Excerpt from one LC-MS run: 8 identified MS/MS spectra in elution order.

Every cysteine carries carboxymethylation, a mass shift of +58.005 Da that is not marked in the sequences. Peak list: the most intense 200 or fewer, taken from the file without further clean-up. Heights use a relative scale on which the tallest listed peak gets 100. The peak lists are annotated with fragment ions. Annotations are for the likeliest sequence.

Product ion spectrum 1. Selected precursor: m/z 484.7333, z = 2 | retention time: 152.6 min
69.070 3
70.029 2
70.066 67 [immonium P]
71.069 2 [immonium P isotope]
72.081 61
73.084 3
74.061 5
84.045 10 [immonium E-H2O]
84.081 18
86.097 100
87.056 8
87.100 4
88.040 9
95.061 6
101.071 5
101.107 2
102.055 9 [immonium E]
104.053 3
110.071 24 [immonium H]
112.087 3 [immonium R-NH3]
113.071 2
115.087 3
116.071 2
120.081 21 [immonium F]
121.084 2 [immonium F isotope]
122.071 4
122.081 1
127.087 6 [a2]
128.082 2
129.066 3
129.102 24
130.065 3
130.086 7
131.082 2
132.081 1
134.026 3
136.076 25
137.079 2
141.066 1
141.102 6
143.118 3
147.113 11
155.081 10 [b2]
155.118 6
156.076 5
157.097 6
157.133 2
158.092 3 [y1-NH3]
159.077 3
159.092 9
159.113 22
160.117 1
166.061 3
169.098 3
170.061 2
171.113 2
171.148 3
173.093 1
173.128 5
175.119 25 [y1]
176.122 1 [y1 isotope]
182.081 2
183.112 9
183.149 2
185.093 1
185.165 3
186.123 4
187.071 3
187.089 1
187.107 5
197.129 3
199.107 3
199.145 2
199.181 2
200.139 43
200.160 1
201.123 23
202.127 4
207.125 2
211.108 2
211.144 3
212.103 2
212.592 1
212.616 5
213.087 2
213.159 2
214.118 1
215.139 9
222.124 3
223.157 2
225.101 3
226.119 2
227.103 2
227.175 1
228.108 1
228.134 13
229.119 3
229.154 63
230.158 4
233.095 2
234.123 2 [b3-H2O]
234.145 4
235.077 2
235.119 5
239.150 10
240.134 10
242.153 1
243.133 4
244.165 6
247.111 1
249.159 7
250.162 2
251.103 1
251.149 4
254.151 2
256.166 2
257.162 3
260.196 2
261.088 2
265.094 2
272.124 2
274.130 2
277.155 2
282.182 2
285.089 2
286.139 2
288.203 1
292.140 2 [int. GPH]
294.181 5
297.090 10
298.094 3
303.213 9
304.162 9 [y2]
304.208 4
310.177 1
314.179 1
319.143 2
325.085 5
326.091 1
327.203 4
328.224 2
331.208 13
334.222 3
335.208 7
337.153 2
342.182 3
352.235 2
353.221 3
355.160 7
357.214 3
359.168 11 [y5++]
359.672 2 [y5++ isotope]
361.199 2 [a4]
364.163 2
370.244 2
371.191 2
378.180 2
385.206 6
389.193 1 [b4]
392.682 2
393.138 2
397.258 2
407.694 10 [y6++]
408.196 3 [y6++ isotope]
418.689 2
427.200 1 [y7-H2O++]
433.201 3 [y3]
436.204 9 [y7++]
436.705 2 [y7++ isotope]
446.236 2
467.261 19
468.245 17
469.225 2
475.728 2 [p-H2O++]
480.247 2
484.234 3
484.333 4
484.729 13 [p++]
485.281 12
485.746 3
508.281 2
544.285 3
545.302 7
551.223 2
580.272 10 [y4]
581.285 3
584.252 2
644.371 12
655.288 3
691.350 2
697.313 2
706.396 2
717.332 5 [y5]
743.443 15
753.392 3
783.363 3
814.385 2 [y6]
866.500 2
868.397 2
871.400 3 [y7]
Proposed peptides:
#1 PGPHFEER, probability 0.95
Share of listed intensity explained: 22%
Peptide ends: one end was not made by the enzyme

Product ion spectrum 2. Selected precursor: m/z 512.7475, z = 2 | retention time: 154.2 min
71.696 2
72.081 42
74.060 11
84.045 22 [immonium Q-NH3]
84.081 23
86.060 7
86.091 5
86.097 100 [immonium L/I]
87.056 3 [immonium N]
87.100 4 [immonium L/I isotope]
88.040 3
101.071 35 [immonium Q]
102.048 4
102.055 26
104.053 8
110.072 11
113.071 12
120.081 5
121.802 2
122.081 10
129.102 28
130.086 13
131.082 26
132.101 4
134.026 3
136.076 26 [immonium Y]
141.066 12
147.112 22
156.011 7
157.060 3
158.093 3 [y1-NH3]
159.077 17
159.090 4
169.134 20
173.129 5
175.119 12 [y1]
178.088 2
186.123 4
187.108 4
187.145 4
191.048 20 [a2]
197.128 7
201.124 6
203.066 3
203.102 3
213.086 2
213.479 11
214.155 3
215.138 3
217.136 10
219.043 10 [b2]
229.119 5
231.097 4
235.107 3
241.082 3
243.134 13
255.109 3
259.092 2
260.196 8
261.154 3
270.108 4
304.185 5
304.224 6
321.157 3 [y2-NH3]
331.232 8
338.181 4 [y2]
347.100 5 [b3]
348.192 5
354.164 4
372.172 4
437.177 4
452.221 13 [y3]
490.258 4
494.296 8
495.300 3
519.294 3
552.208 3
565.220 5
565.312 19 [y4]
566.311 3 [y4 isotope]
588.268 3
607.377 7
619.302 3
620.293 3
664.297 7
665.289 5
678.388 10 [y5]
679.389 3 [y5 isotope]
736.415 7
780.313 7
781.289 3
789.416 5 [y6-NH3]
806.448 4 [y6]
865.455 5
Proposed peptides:
#1 GCQIINYR, probability 0.85
Share of listed intensity explained: 35%
Peptide ends: one end was not made by the enzyme

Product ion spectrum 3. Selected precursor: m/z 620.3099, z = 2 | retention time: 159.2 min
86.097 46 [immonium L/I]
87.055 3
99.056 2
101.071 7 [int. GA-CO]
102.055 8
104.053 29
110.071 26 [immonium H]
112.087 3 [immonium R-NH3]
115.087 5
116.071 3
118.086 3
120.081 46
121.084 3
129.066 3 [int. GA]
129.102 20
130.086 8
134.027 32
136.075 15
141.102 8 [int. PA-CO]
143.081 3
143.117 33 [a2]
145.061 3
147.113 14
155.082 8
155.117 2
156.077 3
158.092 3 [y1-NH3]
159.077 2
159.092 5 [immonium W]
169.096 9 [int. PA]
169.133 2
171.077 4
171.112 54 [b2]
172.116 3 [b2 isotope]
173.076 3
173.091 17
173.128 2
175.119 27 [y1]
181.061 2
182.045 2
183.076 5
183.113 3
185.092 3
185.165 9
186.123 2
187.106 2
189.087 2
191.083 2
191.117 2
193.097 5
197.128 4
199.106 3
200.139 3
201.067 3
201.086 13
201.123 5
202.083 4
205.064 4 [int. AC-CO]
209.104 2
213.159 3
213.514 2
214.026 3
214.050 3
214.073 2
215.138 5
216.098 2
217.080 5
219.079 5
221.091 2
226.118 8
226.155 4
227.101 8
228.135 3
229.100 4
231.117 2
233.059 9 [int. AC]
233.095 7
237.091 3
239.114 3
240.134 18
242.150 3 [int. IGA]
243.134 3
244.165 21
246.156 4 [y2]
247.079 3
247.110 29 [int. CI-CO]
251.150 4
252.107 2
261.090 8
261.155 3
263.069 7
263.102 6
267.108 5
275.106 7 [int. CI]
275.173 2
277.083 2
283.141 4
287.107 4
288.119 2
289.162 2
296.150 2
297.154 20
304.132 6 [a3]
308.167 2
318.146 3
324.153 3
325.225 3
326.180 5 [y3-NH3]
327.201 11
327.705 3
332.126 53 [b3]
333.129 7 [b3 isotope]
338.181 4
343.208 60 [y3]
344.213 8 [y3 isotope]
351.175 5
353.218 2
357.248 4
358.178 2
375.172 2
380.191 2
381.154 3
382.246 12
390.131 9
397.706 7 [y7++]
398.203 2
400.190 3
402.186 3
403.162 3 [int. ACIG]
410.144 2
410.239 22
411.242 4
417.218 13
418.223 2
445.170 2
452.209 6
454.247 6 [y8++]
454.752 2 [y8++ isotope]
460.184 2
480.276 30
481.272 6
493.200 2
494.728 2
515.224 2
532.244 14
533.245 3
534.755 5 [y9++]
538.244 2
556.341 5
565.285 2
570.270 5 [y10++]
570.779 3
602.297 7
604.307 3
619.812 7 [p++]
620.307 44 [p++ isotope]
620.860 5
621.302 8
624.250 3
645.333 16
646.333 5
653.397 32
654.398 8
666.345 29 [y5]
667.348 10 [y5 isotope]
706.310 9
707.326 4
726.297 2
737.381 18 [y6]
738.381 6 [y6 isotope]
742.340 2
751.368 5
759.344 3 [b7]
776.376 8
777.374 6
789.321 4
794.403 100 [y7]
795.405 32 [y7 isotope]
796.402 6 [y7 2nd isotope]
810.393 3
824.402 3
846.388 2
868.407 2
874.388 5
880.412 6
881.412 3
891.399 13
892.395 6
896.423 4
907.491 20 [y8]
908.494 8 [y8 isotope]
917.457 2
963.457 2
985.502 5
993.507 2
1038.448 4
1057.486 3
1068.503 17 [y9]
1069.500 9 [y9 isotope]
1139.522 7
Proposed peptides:
#1 VACIGAWHPAR picked at isotope +1, probability 0.99
Share of listed intensity explained: 45%

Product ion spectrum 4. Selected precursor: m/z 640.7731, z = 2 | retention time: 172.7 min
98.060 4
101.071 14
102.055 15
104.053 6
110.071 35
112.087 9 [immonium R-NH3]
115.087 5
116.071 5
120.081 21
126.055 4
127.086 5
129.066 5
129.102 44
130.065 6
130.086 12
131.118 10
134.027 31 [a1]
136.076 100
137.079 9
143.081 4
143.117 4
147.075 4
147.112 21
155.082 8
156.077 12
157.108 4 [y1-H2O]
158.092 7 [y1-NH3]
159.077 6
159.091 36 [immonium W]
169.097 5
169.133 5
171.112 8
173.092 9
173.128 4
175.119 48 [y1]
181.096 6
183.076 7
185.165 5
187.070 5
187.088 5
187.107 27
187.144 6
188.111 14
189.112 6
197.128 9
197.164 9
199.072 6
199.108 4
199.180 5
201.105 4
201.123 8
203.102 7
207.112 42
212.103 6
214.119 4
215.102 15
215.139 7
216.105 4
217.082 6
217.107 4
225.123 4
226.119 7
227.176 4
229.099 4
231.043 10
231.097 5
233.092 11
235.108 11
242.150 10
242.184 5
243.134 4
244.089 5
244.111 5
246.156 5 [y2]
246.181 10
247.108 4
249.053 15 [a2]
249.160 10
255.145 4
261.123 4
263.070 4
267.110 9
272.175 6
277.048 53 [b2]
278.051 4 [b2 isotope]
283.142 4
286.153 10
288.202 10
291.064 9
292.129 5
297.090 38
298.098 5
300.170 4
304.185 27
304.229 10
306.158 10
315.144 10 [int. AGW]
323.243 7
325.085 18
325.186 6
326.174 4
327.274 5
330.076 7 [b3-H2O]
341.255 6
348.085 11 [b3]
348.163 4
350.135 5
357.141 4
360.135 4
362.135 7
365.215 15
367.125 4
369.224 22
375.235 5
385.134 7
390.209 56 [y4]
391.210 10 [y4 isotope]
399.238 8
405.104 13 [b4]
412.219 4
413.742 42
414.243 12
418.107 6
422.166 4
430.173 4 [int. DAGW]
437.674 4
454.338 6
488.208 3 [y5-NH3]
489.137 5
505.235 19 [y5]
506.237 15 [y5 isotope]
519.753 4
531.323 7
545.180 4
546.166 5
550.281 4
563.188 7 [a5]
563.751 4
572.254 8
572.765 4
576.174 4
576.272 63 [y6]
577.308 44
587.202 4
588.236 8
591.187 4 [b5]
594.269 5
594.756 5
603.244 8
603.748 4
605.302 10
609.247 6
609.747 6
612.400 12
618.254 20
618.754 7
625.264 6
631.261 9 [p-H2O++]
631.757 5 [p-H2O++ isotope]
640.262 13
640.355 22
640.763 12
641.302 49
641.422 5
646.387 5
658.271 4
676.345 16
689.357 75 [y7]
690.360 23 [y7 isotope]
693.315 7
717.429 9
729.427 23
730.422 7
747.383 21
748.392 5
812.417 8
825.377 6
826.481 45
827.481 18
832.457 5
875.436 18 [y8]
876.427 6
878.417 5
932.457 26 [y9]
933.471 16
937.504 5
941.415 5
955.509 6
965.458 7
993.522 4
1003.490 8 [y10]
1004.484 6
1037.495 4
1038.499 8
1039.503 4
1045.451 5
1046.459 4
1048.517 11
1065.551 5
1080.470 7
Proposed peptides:
#1 CDAGWLADGSAR picked at isotope +1, probability 0.99
Share of listed intensity explained: 26%

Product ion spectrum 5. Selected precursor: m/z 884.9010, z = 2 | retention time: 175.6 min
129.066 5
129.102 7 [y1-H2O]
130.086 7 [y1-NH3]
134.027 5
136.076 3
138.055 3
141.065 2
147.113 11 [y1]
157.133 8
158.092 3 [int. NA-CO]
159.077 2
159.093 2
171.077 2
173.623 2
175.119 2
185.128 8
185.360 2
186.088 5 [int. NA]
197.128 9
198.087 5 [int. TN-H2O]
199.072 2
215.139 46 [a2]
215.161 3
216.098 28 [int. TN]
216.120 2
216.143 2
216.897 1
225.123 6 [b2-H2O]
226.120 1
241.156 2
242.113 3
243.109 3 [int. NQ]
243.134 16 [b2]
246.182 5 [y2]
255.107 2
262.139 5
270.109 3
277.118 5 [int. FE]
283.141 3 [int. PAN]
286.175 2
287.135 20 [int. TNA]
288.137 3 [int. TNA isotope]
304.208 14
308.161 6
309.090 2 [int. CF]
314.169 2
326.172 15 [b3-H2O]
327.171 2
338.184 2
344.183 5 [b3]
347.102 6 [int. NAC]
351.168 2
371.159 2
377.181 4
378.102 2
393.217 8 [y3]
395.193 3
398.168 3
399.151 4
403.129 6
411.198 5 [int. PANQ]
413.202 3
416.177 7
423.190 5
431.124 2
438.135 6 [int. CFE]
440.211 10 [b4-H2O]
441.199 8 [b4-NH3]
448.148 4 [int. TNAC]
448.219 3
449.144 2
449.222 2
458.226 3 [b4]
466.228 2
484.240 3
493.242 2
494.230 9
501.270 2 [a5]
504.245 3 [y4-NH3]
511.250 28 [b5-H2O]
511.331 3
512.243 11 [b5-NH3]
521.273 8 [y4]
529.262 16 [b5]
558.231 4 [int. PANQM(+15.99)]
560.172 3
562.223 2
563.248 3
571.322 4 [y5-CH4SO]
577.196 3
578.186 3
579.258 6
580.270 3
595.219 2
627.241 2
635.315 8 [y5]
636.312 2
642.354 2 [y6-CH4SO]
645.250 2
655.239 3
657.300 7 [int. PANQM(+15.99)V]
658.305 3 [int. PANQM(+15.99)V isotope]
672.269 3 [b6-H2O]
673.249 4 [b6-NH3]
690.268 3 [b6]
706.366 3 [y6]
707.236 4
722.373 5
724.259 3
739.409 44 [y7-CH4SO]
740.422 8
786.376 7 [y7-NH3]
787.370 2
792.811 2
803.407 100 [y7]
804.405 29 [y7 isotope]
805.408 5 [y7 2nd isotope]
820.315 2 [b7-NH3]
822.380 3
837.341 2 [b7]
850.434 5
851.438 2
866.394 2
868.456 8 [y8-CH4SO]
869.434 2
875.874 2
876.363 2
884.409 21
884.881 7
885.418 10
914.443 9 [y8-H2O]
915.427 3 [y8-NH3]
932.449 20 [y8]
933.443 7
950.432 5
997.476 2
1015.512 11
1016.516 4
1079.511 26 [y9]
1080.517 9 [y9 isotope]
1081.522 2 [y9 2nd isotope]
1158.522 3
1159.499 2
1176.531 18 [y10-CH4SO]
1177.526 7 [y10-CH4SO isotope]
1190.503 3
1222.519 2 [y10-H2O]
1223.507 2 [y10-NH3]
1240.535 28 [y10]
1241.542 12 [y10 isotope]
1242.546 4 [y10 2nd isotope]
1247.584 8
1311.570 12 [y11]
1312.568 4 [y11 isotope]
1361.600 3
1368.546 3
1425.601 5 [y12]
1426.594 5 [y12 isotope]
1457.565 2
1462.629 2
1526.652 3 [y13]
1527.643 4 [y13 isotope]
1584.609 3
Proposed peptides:
#1 EITNACFEPANQM(+15.99)VK, probability 0.99
Share of listed intensity explained: 68%
Peptide ends: one end was not made by the enzyme

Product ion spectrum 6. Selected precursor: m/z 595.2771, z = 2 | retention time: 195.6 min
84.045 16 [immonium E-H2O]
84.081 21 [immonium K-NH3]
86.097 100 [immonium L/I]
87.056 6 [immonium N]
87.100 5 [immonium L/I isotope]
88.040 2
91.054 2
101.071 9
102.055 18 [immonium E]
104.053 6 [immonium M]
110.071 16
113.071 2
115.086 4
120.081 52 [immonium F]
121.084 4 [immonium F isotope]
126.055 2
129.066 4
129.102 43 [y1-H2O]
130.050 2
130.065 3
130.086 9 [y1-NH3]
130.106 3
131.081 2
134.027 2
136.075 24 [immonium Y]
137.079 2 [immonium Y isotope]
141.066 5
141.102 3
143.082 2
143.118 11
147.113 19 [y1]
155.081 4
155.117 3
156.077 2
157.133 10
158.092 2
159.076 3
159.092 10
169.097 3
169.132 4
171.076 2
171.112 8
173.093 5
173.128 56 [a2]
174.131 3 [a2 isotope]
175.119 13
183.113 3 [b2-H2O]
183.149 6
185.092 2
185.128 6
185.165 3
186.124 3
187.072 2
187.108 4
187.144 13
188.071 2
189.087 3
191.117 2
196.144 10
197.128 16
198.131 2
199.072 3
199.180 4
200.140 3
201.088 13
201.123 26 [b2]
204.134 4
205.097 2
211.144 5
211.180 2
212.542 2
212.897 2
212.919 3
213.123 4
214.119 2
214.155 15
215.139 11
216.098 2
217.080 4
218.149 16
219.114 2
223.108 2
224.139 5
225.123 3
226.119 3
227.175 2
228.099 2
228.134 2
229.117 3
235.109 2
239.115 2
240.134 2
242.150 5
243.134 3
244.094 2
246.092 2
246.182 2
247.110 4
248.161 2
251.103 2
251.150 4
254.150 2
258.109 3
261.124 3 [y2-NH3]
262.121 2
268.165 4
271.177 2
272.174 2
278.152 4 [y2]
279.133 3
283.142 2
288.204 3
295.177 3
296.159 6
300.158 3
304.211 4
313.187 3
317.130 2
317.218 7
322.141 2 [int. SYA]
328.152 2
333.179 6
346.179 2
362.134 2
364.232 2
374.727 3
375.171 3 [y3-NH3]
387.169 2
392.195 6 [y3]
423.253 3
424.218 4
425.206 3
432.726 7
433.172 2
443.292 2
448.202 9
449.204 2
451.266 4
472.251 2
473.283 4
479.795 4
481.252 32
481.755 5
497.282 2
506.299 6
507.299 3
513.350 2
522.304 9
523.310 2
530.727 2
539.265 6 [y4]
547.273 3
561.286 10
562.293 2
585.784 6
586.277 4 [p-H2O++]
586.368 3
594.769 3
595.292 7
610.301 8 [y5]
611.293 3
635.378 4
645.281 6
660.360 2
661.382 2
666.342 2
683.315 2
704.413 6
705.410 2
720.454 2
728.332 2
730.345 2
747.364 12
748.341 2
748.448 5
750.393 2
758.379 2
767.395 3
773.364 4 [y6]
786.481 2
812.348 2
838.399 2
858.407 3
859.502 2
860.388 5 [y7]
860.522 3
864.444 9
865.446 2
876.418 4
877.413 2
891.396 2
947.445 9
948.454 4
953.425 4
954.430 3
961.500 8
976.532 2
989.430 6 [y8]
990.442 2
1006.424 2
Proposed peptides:
#1 SLESYAFNMK, probability 0.90
Share of listed intensity explained: 40%
Peptide ends: one end was not made by the enzyme

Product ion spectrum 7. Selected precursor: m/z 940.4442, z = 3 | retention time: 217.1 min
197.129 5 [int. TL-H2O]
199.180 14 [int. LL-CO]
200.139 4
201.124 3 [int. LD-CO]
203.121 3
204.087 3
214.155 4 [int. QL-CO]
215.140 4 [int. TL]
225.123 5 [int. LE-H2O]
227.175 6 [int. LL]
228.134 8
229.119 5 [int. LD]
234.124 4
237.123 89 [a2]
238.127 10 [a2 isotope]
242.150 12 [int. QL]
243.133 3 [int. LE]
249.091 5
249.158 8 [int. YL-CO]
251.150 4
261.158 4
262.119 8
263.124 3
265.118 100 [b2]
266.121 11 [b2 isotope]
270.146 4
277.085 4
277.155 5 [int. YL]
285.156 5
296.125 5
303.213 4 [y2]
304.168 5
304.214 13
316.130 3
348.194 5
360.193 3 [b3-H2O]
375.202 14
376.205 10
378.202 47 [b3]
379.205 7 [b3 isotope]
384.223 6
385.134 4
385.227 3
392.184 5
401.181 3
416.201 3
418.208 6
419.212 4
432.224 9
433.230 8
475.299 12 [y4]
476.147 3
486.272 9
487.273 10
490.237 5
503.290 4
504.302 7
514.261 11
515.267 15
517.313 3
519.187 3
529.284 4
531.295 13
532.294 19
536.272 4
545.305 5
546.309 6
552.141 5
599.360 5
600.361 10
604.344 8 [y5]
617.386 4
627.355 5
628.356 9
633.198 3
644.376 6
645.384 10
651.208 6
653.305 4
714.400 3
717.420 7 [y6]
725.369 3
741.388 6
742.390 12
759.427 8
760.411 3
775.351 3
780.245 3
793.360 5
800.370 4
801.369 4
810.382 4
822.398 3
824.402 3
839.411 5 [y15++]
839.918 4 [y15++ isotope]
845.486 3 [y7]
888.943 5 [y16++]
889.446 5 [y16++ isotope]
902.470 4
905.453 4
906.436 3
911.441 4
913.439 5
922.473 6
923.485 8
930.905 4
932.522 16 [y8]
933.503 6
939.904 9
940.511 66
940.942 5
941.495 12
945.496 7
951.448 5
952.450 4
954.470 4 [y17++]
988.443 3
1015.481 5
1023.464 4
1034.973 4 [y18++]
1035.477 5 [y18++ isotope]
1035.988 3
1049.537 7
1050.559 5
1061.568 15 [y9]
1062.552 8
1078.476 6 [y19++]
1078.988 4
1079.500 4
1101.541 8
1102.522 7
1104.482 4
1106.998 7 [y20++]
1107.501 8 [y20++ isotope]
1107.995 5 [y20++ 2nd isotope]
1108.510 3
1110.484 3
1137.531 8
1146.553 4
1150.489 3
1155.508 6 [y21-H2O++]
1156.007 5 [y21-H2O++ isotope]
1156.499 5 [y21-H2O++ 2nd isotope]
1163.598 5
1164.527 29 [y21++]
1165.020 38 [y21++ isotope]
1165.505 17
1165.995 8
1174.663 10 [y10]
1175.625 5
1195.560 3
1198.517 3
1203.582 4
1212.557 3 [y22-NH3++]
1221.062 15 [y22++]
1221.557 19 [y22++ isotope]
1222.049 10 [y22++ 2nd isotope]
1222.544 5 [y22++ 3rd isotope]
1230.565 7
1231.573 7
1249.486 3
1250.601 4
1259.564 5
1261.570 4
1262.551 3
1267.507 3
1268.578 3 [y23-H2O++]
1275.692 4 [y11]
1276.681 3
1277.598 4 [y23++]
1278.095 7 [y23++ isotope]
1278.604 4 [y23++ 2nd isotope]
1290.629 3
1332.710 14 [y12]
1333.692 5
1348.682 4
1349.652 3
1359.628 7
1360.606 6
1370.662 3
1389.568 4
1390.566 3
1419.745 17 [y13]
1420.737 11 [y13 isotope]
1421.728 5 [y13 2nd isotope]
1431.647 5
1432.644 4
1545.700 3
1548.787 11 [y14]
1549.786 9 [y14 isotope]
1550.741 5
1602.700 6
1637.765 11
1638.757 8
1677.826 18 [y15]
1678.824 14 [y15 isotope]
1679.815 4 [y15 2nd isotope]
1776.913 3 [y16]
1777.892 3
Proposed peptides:
#1 TYLLDGSCMVEESGTLESQLEATKR picked at isotope +1, probability 0.99
Share of listed intensity explained: 47%

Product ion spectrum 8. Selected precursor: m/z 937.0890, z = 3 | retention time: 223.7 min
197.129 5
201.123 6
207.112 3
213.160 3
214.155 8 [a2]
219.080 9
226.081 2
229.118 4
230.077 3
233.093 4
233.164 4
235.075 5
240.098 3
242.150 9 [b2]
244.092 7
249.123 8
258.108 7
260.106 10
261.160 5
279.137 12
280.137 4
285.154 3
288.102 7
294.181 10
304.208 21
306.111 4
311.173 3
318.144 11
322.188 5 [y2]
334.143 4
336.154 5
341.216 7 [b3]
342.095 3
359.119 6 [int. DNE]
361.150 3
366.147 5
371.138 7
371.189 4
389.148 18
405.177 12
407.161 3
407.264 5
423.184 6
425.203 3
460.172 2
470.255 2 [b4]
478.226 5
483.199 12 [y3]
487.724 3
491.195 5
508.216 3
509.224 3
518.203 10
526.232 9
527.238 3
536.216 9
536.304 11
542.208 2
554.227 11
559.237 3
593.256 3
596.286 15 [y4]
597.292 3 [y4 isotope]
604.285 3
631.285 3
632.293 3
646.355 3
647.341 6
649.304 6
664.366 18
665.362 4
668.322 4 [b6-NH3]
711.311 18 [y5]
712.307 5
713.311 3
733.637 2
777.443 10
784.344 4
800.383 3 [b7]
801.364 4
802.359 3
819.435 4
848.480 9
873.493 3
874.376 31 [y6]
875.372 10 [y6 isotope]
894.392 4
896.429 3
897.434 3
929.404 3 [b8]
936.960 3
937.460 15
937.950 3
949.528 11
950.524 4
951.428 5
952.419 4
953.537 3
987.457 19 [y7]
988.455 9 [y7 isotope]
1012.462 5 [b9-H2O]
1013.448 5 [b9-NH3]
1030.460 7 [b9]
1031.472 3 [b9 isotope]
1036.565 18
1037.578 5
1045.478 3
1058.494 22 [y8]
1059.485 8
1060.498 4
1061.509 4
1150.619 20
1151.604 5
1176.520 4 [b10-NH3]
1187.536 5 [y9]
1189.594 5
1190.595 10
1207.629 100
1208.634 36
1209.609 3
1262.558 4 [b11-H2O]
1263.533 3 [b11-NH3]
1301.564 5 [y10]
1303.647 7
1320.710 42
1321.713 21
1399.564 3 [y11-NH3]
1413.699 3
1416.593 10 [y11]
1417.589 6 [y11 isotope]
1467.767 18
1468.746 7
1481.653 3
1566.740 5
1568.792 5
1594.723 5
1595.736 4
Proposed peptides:
#1 QLVENTDETYSIDNEALYDICFR, probability 0.99
Share of listed intensity explained: 23%
Peptide ends: one end was not made by the enzyme

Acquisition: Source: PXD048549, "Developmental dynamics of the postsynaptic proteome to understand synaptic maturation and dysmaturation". The study's record names Callithrix jacchus and Mus musculus. Recorded for this sample: health: normal; time: adult; extract: postsynaptic density fraction. Digest: trypsin. Tandem mass spectra were obtained on Q Exactive HF-X by means of HCD fragmentation.